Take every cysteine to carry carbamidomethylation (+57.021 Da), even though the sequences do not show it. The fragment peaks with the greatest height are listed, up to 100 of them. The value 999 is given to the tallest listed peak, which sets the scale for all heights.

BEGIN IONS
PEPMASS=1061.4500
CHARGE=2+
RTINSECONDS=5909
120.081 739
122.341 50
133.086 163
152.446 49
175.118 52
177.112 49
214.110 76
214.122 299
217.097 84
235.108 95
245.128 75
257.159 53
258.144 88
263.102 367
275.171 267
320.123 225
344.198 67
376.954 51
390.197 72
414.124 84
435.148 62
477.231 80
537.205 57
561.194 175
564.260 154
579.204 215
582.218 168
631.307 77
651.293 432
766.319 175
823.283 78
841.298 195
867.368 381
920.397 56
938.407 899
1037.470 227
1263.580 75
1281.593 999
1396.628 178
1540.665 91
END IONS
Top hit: FDFGDGSDPFVATDSSSDQK
Conf.: 0.99
Modifications: none
Theoretical neutral mass: 2120.8811 Da
Precursor mass error: +2.1 ppm
Backbone bonds with an ion: 13 of 19
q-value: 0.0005
Protein's organism: Stylophora pistillata
Neutral mass: 2120.885 Da
Order not shown by the fragments: F1-D2, F3-D5, G6-S7, P9-F10, Q19-K20
Fragment matches: {"y(2)": 275.171, "y(3)": 390.197, "y(4)": 477.231, "y(5)": 564.260, "y(6)": 651.293, "y(7)": 766.319, "y(8)": 867.368, "y(9)": 938.407, "y(10)": 1037.470, "y(12)": 1281.593, "y(13)": 1396.628, "y(15)": 1540.665, "b(2)": 263.102, "b(5)": 582.218, "b(8)": 841.298, "y(2)-H2O": 257.159, "y(2)-NH3": 258.144, "y(9)-H2O": 920.397, "y(12)-H2O": 1263.580, "b(8)-H2O": 823.283, "a(2)": 235.108, "PF internal": 245.128, "DFG internal": 320.123, "PFV internal": 344.198, "DFGD internal": 435.148, "PFVATD internal": 631.307, "imm F": 120.081}

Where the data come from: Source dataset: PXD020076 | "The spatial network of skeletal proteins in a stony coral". The material is from Stylophora pistillata. Sample conditions: material: skeleton (cleaned skeletal powder); treatment: BS3 cross-linking; extract: EDTA-soluble skeletal organic matrix. Digestion: trypsin. MS instrument: Q Exactive HF.